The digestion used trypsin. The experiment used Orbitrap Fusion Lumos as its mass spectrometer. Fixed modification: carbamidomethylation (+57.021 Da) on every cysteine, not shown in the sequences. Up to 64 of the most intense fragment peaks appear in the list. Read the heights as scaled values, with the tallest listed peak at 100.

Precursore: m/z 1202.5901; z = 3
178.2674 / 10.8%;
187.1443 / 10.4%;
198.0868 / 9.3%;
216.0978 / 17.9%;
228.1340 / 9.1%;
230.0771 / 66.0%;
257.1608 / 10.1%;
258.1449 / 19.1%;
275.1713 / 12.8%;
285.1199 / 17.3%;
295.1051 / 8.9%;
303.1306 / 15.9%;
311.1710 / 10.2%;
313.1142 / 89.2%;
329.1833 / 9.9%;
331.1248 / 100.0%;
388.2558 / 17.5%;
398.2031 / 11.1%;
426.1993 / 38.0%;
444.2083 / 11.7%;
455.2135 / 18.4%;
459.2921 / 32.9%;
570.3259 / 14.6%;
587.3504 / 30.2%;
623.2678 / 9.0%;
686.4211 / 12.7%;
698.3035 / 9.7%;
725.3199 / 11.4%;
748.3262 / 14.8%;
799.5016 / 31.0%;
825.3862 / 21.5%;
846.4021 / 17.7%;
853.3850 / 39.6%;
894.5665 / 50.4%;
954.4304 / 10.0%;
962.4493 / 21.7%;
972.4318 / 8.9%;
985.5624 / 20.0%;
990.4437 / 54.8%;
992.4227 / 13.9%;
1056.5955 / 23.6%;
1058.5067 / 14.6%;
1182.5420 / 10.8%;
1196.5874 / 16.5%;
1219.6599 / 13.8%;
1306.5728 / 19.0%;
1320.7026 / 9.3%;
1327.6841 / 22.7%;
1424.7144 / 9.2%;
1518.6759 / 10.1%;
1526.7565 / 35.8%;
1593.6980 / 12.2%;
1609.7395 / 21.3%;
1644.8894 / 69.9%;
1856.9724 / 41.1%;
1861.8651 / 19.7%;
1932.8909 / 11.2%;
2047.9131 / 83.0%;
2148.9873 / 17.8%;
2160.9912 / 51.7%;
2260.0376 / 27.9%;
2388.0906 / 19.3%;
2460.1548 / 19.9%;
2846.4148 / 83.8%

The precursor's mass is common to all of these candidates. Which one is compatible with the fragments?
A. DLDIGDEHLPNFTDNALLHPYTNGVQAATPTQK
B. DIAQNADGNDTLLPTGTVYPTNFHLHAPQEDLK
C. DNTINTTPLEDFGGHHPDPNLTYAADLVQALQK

C, peptide DNTINTTPLEDFGGHHPDPNLTYAADLVQALQK. The counts of b and y ions that match are 2 for A, 0 for B and 18 for C.

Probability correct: 99%
Marked peaks: 275.1713 is y2 | 388.2558 is y3 | 459.2921 is y4 | 587.3504 is y5 | 686.4211 is y6 | 799.5016 is y7 | 985.5624 is y9 | 1056.5955 is y10 | 1219.6599 is y11 | 1320.7026 is y12 | 1644.8894 is y15 | 1856.9724 is y17 | 1196.5874 is y22^2 | 2846.4148 is y26 | 230.0771 is b2 | 331.1248 is b3 | 444.2083 is b4 | 1609.7395 is b30^2 | 257.1608 is y2-H2O | 258.1449 is y2-NH3 | 570.3259 is y5-NH3 | 313.1142 is b3-H2O | 426.1993 is b4-H2O | 972.4318 is b18-H2O^2 | 303.1306 is a3 | 198.0868 is internal-NT-H2O | 216.0978 is internal-NT | 228.1340 is internal-IN | 311.1710 is internal-NTI-H2O | 329.1833 is internal-NTI | 455.2135 is internal-PLED